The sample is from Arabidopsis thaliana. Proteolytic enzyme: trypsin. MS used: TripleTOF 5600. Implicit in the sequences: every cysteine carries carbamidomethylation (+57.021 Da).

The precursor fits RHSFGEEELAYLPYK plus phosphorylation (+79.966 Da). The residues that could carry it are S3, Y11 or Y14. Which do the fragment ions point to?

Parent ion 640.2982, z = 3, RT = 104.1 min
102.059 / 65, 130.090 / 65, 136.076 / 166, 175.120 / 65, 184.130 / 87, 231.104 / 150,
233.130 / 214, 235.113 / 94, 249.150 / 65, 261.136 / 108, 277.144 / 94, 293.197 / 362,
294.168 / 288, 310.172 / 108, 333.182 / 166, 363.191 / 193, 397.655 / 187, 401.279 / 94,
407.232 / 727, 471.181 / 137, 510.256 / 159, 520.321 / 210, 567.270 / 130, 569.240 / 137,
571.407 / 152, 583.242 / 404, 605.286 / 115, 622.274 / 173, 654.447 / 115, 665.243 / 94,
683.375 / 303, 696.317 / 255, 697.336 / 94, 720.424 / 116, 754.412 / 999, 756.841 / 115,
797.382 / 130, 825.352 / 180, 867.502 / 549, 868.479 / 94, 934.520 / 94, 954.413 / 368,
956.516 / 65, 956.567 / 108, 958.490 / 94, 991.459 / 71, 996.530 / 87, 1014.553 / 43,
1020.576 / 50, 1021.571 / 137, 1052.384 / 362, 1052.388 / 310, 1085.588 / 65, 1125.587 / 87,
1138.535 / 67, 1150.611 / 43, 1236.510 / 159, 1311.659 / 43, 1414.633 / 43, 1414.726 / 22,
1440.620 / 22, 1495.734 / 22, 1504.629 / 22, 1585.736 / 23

What is seen for b9^2+ at 583.242, y6 at 754.412 and y7 at 867.502 fits S3 and does not fit Y11. With the modification on S3 there is a fit to y3 at 407.232, y6 at 754.412 and y7 at 867.502; with it on Y14 there is not. S3 is the modified position, so the peptide reads RHS[Phospho]FGEEELAYLPYK.

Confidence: firm, 99%
Assigned peaks: 310.172 is y2 +YK, 407.232 is y3 +P, 520.321 is y4 +L, 683.375 is y5 +Y, 754.412 is y6 +A, 867.502 is y7 +L, 996.530 is y8 +E, 1125.587 is y9 +E, 1311.659 is y11 +GE, 294.168 is b2 +RH, 665.243 is b5 +S[Phospho]FG, 397.655 is b6^2+ +E, 1052.384 is b8 +EE, 583.242 is b9^2+ +L, 1236.510 is b10 +A, 756.841 is b12^2+ +YL, 277.144 is b2-NH3, 363.191 is b3-H3PO4, 510.256 is b4-H3PO4, 567.270 is b5-H3PO4, 696.317 is b6-H3PO4, 825.352 is b7-H3PO4, 954.413 is b8-H3PO4, 1138.535 is b10-H3PO4, 136.076 is Imm-Y